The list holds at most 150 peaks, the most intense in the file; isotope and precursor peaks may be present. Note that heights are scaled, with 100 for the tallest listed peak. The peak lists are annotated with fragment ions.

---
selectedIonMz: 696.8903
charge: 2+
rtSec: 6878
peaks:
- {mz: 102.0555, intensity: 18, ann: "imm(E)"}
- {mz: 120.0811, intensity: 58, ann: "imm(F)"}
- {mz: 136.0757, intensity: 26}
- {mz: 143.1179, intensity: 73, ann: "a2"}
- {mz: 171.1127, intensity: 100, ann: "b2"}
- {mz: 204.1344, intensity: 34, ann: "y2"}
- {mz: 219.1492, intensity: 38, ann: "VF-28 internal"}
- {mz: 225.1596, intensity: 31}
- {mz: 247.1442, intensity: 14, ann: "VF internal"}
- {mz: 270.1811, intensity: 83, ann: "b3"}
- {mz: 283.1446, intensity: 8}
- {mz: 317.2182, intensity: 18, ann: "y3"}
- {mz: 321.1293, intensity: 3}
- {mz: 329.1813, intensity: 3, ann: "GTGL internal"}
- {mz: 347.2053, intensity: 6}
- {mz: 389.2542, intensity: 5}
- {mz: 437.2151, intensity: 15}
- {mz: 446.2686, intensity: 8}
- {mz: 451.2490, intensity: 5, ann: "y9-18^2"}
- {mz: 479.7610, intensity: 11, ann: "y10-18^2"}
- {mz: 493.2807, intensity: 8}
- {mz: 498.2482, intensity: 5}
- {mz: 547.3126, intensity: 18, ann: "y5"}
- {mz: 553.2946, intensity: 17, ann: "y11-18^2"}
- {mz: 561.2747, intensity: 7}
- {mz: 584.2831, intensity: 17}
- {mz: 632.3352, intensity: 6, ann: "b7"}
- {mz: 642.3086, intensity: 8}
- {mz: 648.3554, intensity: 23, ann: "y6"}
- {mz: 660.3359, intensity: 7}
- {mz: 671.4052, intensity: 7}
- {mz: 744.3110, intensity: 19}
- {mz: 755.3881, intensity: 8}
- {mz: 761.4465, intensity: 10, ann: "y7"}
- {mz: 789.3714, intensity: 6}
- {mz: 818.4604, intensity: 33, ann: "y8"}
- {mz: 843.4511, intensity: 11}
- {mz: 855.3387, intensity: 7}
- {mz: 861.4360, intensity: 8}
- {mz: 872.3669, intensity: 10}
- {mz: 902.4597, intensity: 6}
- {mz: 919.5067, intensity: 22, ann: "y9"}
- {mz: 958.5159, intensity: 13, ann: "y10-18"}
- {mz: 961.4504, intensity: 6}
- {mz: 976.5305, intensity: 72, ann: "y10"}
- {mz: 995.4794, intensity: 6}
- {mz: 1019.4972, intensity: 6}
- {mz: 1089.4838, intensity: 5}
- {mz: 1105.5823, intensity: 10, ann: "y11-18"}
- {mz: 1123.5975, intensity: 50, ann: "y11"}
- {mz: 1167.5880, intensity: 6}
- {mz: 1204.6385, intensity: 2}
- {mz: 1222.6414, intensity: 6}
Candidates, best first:
* GIVFGTGLTTEIGK: 99%
Calculated mass: 1391.7660 Da
Precursor error: +0.0 ppm
Matched intensity: 73%
From protein: Calcium-transporting ATPase (sca-1, G5EEK8)
Location: 223-236
Stretches of unproven order: G1-I2, T10-E11, G13-K14

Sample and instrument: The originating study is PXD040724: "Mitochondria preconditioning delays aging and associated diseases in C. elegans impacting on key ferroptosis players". Origin (species): Caenorhabditis elegans. Conditions of this sample: material: whole worms; extract: tryptic digest of worm lysate. The proteins had been digested by trypsin. Run on Q Exactive.